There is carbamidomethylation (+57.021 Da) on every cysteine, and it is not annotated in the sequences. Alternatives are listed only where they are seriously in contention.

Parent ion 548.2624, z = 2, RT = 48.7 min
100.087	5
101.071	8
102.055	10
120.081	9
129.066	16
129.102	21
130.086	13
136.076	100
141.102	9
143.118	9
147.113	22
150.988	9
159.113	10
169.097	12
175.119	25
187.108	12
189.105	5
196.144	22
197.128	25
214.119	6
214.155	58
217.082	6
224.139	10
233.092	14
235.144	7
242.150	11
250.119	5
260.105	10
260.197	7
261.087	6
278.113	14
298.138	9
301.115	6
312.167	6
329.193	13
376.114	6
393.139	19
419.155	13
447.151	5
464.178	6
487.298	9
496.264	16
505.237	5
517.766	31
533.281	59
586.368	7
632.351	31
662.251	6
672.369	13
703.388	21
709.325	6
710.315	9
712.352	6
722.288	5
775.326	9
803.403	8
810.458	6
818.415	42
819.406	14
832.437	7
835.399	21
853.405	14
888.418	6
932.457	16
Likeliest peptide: YNDAVGFGPR
P(correct): 99%
Mods: none
Elemental formula: C49H70N14O15
Calculated monoisotopic mass: 1094.5145 Da
Bonds covered: 7 of 9
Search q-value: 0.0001
Peak labels:
100.087	5 ?
101.071	8 ?
102.055	10 ?
120.081	9 imm. F
129.066	16 ?
129.102	21 ?
130.086	13 ?
136.076	100 imm. Y
141.102	9 ?
143.118	9 ?
147.113	22 ?
150.988	9 ?
159.113	10 ?
169.097	12 ?
175.119	25 y1+
187.108	12 ?
189.105	5 ?
196.144	22 ?
197.128	25 ?
214.119	6 ?
214.155	58 ?
217.082	6 ?
224.139	10 ?
233.092	14 ?
235.144	7 ?
242.150	11 ?
250.119	5 a2+
260.105	10 b2-H2O+
260.197	7 ?
261.087	6 b2-NH3+
278.113	14 b2+
298.138	9 ?
301.115	6 int. NDA
312.167	6 y3-NH3+
329.193	13 y3+
376.114	6 b3-NH3+
393.139	19 b3+
419.155	13 ?
447.151	5 b4-NH3+
464.178	6 b4+
487.298	9 ?
496.264	16 ?
505.237	5 ?
517.766	31 ?
533.281	59 y5+
586.368	7 ?
632.351	31 y6+
662.251	6 ?
672.369	13 ?
703.388	21 y7+
709.325	6 ?
710.315	9 ?
712.352	6 ?
722.288	5 ?
775.326	9 ?
803.403	8 ?
810.458	6 ?
818.415	42 y8+
819.406	14 ?
832.437	7 ?
835.399	21 ?
853.405	14 ?
888.418	6 ?
932.457	16 y9+

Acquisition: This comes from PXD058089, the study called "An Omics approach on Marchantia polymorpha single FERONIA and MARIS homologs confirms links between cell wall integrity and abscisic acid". This one is from Marchantia polymorpha. Experimental condition: run type: fraction series; material: thallus with rhizoids; pooled conditions: Tak-1, Tak-2, Mpfer-1, Mpmri-1; extract: strong cation exchange fractionation; fraction: SCX fraction 7. Digestion enzyme: trypsin. These are HCD spectra acquired on Q Exactive Plus.